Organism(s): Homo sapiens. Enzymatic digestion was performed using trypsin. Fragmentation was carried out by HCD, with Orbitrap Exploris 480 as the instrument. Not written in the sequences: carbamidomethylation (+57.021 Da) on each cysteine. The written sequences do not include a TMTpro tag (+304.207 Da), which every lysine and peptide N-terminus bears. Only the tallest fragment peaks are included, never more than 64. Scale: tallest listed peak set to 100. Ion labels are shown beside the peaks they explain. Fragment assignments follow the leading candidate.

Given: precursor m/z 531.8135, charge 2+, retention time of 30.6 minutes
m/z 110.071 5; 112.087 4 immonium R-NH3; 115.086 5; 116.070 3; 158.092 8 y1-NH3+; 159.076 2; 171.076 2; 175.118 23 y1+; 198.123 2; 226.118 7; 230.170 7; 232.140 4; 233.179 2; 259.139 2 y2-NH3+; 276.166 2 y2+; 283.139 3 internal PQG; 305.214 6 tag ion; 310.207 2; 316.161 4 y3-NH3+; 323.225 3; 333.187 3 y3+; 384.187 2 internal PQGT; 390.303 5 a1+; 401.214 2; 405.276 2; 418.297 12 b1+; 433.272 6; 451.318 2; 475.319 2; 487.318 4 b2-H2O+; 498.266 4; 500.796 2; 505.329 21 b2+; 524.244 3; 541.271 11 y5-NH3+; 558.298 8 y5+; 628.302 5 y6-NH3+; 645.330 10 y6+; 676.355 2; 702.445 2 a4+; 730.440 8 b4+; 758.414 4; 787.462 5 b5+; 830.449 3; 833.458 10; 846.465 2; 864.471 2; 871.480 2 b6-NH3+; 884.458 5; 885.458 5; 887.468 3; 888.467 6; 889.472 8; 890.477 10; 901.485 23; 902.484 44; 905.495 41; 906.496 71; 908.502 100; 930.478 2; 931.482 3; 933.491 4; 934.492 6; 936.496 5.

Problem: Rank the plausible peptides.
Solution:
* LSPQGTR - 0.95

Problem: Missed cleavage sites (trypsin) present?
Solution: None present.

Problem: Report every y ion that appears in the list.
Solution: y1, y2, y3, y5 and y6.

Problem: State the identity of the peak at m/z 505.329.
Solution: m/z 505.329 is identified as b2+, representing the first 2 residues (LS), charge 1+.